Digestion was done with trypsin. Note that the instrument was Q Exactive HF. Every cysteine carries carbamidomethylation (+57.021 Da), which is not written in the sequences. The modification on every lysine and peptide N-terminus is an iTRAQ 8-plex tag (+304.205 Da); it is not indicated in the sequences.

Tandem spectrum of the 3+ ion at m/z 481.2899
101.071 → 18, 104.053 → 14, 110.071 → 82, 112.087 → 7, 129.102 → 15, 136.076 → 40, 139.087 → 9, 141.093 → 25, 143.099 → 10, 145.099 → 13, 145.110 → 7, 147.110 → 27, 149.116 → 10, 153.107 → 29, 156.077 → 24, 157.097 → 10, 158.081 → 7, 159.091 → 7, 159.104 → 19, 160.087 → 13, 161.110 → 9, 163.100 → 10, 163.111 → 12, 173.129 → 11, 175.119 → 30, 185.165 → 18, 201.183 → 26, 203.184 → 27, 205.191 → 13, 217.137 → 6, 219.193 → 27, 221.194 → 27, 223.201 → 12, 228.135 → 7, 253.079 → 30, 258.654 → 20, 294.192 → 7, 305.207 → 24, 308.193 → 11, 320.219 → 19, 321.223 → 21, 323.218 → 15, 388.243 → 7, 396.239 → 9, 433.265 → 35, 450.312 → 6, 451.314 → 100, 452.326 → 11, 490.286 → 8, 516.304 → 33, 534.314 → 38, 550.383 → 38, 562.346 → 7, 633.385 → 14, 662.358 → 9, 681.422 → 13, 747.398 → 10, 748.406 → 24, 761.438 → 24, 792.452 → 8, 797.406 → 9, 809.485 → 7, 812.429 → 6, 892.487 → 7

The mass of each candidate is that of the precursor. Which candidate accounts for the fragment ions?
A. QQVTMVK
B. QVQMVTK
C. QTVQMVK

C (QTVQMVK). Match counts for b and y ions: 6 for A, 2 for B and 9 for C.

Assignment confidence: firm, 99%
Annotated peaks: {"Imm-Q": 101.071, "Imm-M": 104.053, "intact tag": 305.207, "b1": 433.265, "y1": 451.314, "b2-H2O": 516.304, "b2": 534.314, "y2": 550.383, "b3": 633.385, "y3": 681.422, "b4": 761.438, "y4-NH3": 792.452, "y4": 809.485, "b5": 892.487}